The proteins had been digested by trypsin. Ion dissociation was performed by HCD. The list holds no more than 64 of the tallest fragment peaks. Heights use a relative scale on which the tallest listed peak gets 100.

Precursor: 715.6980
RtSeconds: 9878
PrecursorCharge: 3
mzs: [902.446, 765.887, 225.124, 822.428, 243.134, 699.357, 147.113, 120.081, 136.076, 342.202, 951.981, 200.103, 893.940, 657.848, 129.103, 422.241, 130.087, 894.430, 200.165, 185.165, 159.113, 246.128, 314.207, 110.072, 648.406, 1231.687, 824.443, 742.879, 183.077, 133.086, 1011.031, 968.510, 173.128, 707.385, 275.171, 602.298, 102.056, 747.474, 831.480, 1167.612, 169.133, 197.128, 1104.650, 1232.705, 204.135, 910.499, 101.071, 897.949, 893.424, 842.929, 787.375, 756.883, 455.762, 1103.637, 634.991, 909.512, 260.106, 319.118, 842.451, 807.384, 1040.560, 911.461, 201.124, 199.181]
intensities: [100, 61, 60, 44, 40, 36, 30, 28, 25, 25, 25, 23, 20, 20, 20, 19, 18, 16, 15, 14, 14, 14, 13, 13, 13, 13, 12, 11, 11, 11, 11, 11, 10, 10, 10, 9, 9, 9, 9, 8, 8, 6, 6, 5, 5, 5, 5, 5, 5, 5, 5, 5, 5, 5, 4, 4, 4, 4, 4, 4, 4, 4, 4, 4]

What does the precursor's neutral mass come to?
Using (m/z − 1.00728) × 3, the mass is 2144.072 Da.

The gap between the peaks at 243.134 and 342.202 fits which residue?
A gap of 99.068 fits valine (V), residue mass 99.068.

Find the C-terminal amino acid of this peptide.
Lysine [K].

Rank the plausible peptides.
[Acetyl]-SLVC[Carbamidomethyl]LTDFQAHAREQLSK
Probability correct: 99%

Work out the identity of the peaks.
{"y1 +K": 147.11, "y10": 1167.61, "y11 2+ +F": 657.85, "y13 2+ +TD": 765.89, "y14 2+ +L": 822.43, "y15 2+ +C[Carbamidomethyl]": 902.45, "y16 2+ +V": 951.98, "y16 3+": 634.99, "b2 +[Acetyl]-SL": 243.13, "b3 +V": 342.20, "y1-H2O": 129.10, "y1-NH3": 130.09, "y13-H2O 2+": 756.88, "y15-NH3 2+": 893.94, "b2-H2O": 225.12, "a1": 102.06, "a3": 314.21, "internal LS-CO": 173.13, "internal QA": 200.10, "internal LS": 201.12, "internal VC[Carbamidomethyl]": 260.11, "immonium Q": 101.07, "immonium H": 110.07, "immonium F": 120.08}